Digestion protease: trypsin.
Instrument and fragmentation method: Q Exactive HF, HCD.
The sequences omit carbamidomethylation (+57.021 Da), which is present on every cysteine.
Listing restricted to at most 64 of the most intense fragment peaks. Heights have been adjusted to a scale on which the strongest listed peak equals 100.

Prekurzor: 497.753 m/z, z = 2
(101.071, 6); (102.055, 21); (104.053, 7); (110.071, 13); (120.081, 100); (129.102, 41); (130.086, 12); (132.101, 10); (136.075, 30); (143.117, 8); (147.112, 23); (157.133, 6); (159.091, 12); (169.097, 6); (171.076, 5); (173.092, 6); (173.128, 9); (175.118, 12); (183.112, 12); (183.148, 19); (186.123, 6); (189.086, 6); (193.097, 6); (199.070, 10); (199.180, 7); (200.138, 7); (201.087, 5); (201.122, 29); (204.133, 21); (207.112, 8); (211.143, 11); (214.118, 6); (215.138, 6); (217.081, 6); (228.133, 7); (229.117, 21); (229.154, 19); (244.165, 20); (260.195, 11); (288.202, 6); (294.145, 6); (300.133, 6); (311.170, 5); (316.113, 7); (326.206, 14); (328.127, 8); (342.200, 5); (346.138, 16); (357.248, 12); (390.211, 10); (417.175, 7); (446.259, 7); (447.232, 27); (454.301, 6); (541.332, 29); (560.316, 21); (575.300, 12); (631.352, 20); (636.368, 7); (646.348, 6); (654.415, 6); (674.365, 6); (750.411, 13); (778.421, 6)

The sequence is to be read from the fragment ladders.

Charge 2+ and m/z 497.753 put the neutral mass of the precursor at 993.491 Da.

The y ladder begins at 19.018 (water plus a proton) and is read from the C-terminus:
y1 147.112: +128.094 = K
y2 204.133: +57.021 = G
y3 390.211: +186.078 = W
y4 447.232: +57.021 = G
y5 560.316: +113.084 = L/I
y6 631.352: +71.036 = A
y7 778.421: +147.069 = F
From the last y ion to the whole peptide (MH+): 216.08 = tentatively D + T, or E + S, order unknown

Combined: {216.08}FALGWGK. These steps give only the mass of each gap. I and L are not distinguished.

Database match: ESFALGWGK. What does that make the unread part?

ES weighs 216.075, for the gap of 216.08.
Whole peptide: calculated 993.492 Da, measured 993.491.

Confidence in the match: firm, 99%
Fragment ions:
ion	m/z
y1	147.112
y2	204.133
y3	390.211
y4	447.232
y5	560.316
y6	631.352
y7	778.421
b2	217.081
y1-H2O	129.102
y1-NH3	130.086
y2-H2O	186.123
b2-H2O	199.070
b3-H2O	346.138
b4-H2O	417.175
a1	102.055
a2	189.086
imm(F)	120.081
imm(W)	159.091